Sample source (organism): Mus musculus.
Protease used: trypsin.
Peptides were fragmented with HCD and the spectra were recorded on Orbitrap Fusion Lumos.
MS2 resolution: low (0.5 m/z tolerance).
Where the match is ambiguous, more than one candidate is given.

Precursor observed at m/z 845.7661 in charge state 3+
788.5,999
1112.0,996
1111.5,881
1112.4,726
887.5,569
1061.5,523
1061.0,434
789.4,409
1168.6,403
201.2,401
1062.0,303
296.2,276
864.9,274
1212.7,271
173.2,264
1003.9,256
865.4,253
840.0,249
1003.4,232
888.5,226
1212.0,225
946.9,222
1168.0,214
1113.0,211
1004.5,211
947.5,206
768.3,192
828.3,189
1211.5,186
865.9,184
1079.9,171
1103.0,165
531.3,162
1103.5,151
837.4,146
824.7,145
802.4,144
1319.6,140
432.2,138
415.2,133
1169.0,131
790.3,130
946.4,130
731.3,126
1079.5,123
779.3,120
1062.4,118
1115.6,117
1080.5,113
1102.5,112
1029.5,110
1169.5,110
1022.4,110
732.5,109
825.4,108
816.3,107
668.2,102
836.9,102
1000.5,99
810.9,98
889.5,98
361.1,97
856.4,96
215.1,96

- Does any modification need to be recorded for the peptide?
  Yep: oxidation on M13.

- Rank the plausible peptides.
  LSITDNYGNHTGM(ox)DLVGTVVATIK
Confidence: 99%
Runners-up: n/a

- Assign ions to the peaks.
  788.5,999 y8
1112.0,996 y21 2+
1111.5,881 unassigned
1112.4,726 unassigned
887.5,569 y9
1061.5,523 y20 2+
1061.0,434 unassigned
789.4,409 y8 iso1
1168.6,403 y22 2+
201.2,401 b2
1062.0,303 unassigned
296.2,276 b3-H2O
864.9,274 y17 2+
1212.7,271 unassigned
173.2,264 a2
1003.9,256 y19 2+
865.4,253 unassigned
840.0,249 prec-H2O 3+
1003.4,232 unassigned
888.5,226 y9 iso1
1212.0,225 y23 2+
946.9,222 y18 2+
1168.0,214 unassigned
1113.0,211 unassigned
1004.5,211 unassigned
947.5,206 unassigned
768.3,192 b14 2+
828.3,189 unassigned
1211.5,186 unassigned
865.9,184 unassigned
1079.9,171 unassigned
1103.0,165 unassigned
531.3,162 y5
1103.5,151 unassigned
837.4,146 unassigned
824.7,145 unassigned
802.4,144 unassigned
1319.6,140 y13
432.2,138 y4
415.2,133 b4
1169.0,131 unassigned
790.3,130 unassigned
946.4,130 unassigned
731.3,126 y7
1079.5,123 unassigned
779.3,120 unassigned
1062.4,118 unassigned
1115.6,117 b10 or y11
1080.5,113 unassigned
1102.5,112 unassigned
1029.5,110 unassigned
1169.5,110 unassigned
1022.4,110 unassigned
732.5,109 unassigned
825.4,108 unassigned
816.3,107 unassigned
668.2,102 unassigned
836.9,102 y16 2+
1000.5,99 y10
810.9,98 unassigned
889.5,98 unassigned
361.1,97 y3
856.4,96 unassigned
215.1,96 unassigned

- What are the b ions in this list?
  b2, b4 and b14.

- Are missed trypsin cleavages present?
  Zero.

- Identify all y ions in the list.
  y3, y4, y5, y7, y8, y9, y10, y13, y16, y17, y18, y19, y20, y21, y22 and y23.

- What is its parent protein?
  Structural maintenance of chromosomes flexible hinge domain-containing protein 1 (Smchd1, Q6P5D8), residues 1520 to 1543.